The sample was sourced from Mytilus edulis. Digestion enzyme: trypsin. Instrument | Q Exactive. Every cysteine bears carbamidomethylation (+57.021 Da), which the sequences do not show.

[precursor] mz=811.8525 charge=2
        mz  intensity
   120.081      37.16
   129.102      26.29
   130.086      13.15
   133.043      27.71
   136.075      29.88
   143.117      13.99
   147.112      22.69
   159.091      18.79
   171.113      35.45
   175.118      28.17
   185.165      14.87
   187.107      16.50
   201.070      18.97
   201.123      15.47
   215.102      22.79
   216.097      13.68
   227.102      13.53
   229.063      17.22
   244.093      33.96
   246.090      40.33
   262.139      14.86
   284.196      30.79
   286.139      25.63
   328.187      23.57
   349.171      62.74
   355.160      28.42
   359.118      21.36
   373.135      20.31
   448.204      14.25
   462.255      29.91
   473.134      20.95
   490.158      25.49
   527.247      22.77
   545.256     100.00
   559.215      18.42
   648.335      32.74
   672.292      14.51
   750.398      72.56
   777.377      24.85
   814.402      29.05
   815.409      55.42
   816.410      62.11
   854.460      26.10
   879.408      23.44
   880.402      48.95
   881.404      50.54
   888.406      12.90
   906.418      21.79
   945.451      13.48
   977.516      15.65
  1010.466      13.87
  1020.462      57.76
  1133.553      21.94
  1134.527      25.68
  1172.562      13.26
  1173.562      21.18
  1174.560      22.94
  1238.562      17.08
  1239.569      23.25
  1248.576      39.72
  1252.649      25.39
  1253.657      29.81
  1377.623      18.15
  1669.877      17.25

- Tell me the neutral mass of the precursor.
  Taking the proton mass 1.00728 off the m/z and then multiplying by 2 gives 1621.690 Da.

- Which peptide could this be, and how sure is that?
  * MNEDINEEWISDK (confidence 99%)

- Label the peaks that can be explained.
  y3 (349.17), y8 (1020.46), b2 (246.09), y10 (1248.58), y5 (648.34), y4 (462.26), y1-H2O (129.10), b4 (490.16), y6 (777.38), y1 (147.11), y9 (1133.55), y7 (906.42), internal NED (359.12), b4-NH3 (473.13), internal NEE (373.14), W immonium (159.09), internal NEEW (559.22), y11 (1377.62), b2-NH3 (229.06), y2 (262.14), y1-NH3 (130.09), y7-H2O (888.41)

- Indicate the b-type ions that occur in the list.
  b2 and b4.

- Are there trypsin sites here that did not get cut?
  No.